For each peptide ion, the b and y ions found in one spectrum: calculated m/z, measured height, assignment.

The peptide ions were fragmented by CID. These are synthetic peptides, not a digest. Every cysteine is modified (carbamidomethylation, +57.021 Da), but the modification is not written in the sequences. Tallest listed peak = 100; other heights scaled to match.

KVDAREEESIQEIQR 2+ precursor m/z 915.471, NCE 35
303.178 4 y_2
414.235 2 b_4
416.262 13 y_3
437.243 2 y_7++
570.336 3 b_5
673.363 3 y_5
744.376 100 y_12++
764.386 3 b_13++
786.447 4 y_6
828.415 19 b_14++
828.421 19 b_7
851.424 70 y_14++
873.479 31 y_7
957.464 16 b_8
1002.521 13 y_8
1131.564 10 y_9
1157.580 5 b_10
1260.607 5 y_10
1414.681 3 b_12

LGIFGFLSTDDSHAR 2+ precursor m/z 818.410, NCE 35
246.156 2 y_2
284.197 3 b_3
383.215 3 y_3
401.178 1 y_7++
431.265 3 b_4
444.694 1 y_8++
470.247 14 y_4
488.287 4 b_5
574.770 3 y_10++
585.274 20 y_5
603.281 14 y_11++
635.355 24 b_6
676.815 53 y_12++
700.301 18 y_6
731.354 7 b_14++
733.357 15 y_13++
748.439 21 b_7
761.868 8 y_14++
801.349 39 y_7
835.471 3 b_8
888.381 100 y_8
936.519 2 b_9
1001.465 68 y_9
1051.546 10 b_10
1148.533 23 y_10
1166.573 8 b_11
1205.555 39 y_11
1253.605 1 b_12
1352.623 8 y_12
1390.664 6 b_13
1461.701 5 b_14
1465.707 1 y_13

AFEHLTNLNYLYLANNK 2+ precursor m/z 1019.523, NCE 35
348.155 1 b_3
375.199 15 y_3
446.236 28 y_4
485.214 21 b_4
520.762 1 b_9++
559.320 38 y_5
598.298 49 b_5
602.293 2 b_10++
613.332 1 y_10++
658.835 2 b_11++
670.354 1 y_11++
699.346 20 b_6
720.878 1 y_12++
722.383 55 y_6
740.367 2 b_12++
777.420 1 y_13++
813.389 19 b_7
832.428 1 b_14++
835.467 31 y_7
845.949 65 y_14++
889.449 2 b_15++
910.471 17 y_15++
926.473 47 b_8
946.471 7 b_16++
984.005 3 y_16++
998.531 26 y_8
1040.516 17 b_9
1112.573 57 y_9
1203.579 34 b_10
1225.658 32 y_10
1316.663 51 b_11
1339.700 46 y_11
1440.748 100 y_12
1479.727 42 b_12
1553.832 36 y_13
1592.811 36 b_13
1663.848 20 b_14
1690.891 3 y_14
1777.891 6 b_15
1819.934 1 y_15
1891.934 2 b_16
1967.002 1 y_16

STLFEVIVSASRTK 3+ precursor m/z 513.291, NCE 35
147.113 1 y_1
189.087 6 b_2
246.150 1 y_4++
248.160 1 y_2
281.669 1 y_5++
302.171 1 b_3
325.185 2 y_6++
374.719 2 y_7++
404.262 1 y_3
431.261 1 y_8++
449.239 1 b_4
480.795 4 y_9++
491.294 2 y_4
545.317 6 y_10++
562.331 1 y_5
578.282 1 b_5
618.851 27 y_11++
645.856 1 b_12++
649.363 4 y_6
675.393 100 y_12++
696.380 1 b_13++
725.917 1 y_13++
748.431 1 y_7
790.435 1 b_7
861.515 1 y_8
889.503 1 b_8
960.584 1 y_9
976.535 1 b_9
1047.572 1 b_10
1089.626 1 y_10

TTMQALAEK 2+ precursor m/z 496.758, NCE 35
147.113 8 y_1
203.103 7 b_2
266.160 1 y_5++
276.155 1 y_2
330.190 2 y_6++
334.143 55 b_3
347.193 6 y_3
395.710 10 y_7++
446.234 2 y_8++
460.277 6 y_4
462.202 3 b_4
531.314 8 y_5
533.239 2 b_5
646.323 3 b_6
659.372 100 y_6
717.360 1 b_7
790.413 28 y_7
846.403 37 b_8
891.460 1 y_8

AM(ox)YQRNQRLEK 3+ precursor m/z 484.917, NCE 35
147.113 4 y_1
195.123 1 y_3++
219.080 6 b_2
273.174 1 y_4++
276.155 1 y_2
333.655 1 b_5++
337.203 1 y_5++
382.143 1 b_3
389.239 2 y_3
390.677 1 b_6++
394.225 2 y_6++
454.706 9 b_7++
472.275 12 y_7++
510.202 1 b_4
532.756 4 b_8++
536.305 15 y_8++
589.298 5 b_9++
617.836 100 y_9++
653.820 67 b_10++
666.303 1 b_5
673.399 1 y_5
691.354 13 y_10++
780.346 1 b_6
787.442 1 y_6
908.404 1 b_7
943.543 1 y_7
1071.602 1 y_8

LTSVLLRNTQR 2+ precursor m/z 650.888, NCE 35
215.139 13 b_2
302.171 4 b_3
303.178 12 y_2
337.688 3 y_5++
392.258 5 b_7++
401.239 15 b_4
404.225 15 y_3
449.279 2 b_8++
450.772 6 y_7++
499.803 3 b_9++
500.307 19 y_8++
514.324 15 b_5
518.268 73 y_4
543.823 42 y_9++
563.833 9 b_10++
627.408 20 b_6
674.369 3 y_5
783.509 29 b_7
787.453 11 y_6
897.552 14 b_8
900.537 6 y_7
998.599 22 b_9
999.606 14 y_8
1086.638 14 y_9
1126.658 100 b_10
1187.686 1 y_10

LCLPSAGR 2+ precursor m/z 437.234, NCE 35
175.119 3 y_1
232.140 1 y_2
244.135 1 y_5++
274.122 50 b_2
300.677 2 y_6++
303.178 1 y_3
380.692 13 y_7++
387.206 47 b_3
390.210 2 y_4
484.259 1 b_4
487.262 100 y_5
571.291 1 b_5
600.346 82 y_6
642.328 1 b_6
699.349 2 b_7
760.377 4 y_7

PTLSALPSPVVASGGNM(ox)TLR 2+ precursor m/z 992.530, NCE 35
312.192 1 b_3
389.251 1 y_3
399.224 1 b_4
470.261 6 b_5
511.258 1 y_10++
536.286 1 y_4
560.793 1 y_11++
583.345 25 b_6
652.835 1 y_13++
680.398 2 b_7
701.361 6 y_14++
707.350 1 y_6
757.903 2 y_15++
764.372 6 y_7
767.430 5 b_8
793.422 1 y_16++
851.404 8 y_8
864.483 1 b_9
893.480 3 y_18++
922.441 11 y_9
963.551 4 b_10
1021.510 5 y_10
1062.619 7 b_11
1120.578 1 y_11
1133.656 4 b_12
1217.631 14 y_12
1220.688 3 b_13
1277.710 1 b_14
1304.663 3 y_13
1334.731 1 b_15
1401.715 100 y_14
1448.774 1 b_16
1514.800 9 y_15
1585.837 2 y_16
1595.810 1 b_17
1672.869 2 y_17
1785.953 1 y_18
1809.942 1 b_19
1887.000 1 y_19